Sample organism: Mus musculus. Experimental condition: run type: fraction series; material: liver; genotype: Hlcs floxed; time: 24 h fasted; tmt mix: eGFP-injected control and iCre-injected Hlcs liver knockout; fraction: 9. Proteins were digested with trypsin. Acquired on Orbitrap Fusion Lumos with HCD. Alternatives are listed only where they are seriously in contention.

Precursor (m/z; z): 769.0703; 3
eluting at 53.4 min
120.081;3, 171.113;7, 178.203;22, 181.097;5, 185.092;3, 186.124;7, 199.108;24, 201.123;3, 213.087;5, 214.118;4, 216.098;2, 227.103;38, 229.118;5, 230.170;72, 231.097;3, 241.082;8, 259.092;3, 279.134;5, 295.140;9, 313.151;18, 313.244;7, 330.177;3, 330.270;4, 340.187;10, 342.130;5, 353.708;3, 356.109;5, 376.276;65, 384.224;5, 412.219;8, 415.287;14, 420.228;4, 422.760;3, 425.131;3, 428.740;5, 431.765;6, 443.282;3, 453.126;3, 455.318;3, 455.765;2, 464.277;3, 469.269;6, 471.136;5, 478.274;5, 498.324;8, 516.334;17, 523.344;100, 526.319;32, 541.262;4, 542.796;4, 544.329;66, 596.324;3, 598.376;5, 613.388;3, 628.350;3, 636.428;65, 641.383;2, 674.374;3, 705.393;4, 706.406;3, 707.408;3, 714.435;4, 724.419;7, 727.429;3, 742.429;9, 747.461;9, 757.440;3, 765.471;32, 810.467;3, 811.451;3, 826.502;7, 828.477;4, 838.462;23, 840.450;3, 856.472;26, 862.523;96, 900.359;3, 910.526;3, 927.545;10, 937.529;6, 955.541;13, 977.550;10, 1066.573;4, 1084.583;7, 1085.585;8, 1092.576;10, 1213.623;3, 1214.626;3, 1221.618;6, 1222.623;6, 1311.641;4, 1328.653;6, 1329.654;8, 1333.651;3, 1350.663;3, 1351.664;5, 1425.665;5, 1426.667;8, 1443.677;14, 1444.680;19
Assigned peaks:
120.08  immonium F
171.11  int. PT-CO
181.10  int. PT-H2O
185.09  int. DP-CO
186.12  int. NV-CO
199.11  int. PT
201.12  int. VE-CO
213.09  int. DP
214.12  int. NV
216.10  int. TN
227.10  int. PE
229.12  int. VE
230.17  whole tag
231.10  int. EE-CO
241.08  int. EE-H2O
259.09  int. EE
295.14  int. PTN-H2O
313.15  int. PTN
340.19  int. PEL
342.13  int. DPE
376.28  y1
412.22  int. PTNV
415.29  int. GK[+229.1629]
420.23  b6-NH3(2+)
422.76  y5-H2O(2+)
428.74  b6(2+)
431.77  y5(2+)
455.32  int. K[+229.1629]P
469.27  b7-H2O(2+)
478.27  b7(2+)
516.33  a3
523.34  y2
526.32  b3-H2O
541.26  int. PTNVE
542.80  b8(2+)
544.33  b3
613.39  a4
636.43  y3
641.38  b4
714.44  a5
724.42  b5-H2O
742.43  b5
747.46  y4-H2O
765.47  y4
828.48  a6
838.46  b6-H2O
856.47  b6
862.52  y5
927.55  a7
937.53  b7-H2O
955.54  b7
977.55  y6
1066.57  b8-H2O
1084.58  b8
1085.59  b8+i
1092.58  y7
1213.62  b9
1214.63  b9+i
1221.62  y8
1222.62  y8+i
1328.65  b10
1329.65  b10+i
1350.66  y9
1351.66  y9+i
1425.67  b11-H2O
1426.67  b11-H2O+i
1443.68  b11
1444.68  b11+i
Likeliest peptide: EGK[+229.1629]PTNVEEDDPELFK[+229.1629], 0.99
Monoisotopic mass: 2304.1891 Da
Precursor mass error: -0.0 ppm
Intensity explained: 88%
Protein: DnaJ homolog subfamily C member 8 (Dnajc8, Q6NZB0)
Position in protein: 144-159
Protein's organism: Mus musculus
Measured neutral mass: 2304.189 Da